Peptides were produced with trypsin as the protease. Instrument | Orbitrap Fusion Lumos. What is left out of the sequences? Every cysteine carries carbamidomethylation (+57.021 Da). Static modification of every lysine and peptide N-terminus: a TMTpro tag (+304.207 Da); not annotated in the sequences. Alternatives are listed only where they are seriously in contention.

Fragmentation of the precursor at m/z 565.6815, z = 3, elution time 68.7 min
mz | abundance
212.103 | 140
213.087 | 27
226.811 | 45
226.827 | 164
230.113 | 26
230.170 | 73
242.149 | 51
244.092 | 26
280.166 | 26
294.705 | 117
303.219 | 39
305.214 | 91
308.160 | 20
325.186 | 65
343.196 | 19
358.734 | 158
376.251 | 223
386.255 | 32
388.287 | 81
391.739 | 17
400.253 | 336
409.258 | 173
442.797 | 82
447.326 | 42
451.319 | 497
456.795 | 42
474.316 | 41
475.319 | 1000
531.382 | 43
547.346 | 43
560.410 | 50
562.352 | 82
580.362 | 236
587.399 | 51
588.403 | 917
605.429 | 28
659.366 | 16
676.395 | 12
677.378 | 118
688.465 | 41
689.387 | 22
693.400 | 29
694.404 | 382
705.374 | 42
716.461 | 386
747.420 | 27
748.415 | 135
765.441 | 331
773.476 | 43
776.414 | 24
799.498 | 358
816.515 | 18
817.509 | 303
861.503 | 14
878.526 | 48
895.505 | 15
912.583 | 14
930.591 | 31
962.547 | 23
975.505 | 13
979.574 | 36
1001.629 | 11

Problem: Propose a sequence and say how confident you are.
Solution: AVIQTLANEK
Estimated confidence: 99%

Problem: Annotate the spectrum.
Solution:
b2+ 475.319
b3+ 588.403
y1+ 451.319
b4+ 716.461
y3+ 694.404
b5-H2O+ 799.498
y4+ 765.441
b5+ 817.509
y2+ 580.362
b1+ 376.251
internal QT-H2O 212.103
y4-NH3+ 748.415
y3-NH3+ 677.378
cleaved tag 305.214
y2-H2O+ 562.352
internal IQT-H2O 325.186
internal IQ 242.149
a3+ 560.410
y5+ 878.526
a2+ 447.326
a4+ 688.465
y6+ 979.574
b6+ 930.591
internal QT 230.113
internal NE 244.092
y6-NH3+ 962.547
internal IQT 343.196
y5-NH3+ 861.503
b6-H2O+ 912.583
y3-H2O+ 676.395
b7+ 1001.629

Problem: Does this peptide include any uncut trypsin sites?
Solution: None were missed.

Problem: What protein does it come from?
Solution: DNA mismatch repair protein MutS (B9G79_04695, A0A1Z3N612), residues 533 to 542.

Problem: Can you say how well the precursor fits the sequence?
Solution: Computed m/z 565.6814, giving +0.2 ppm error.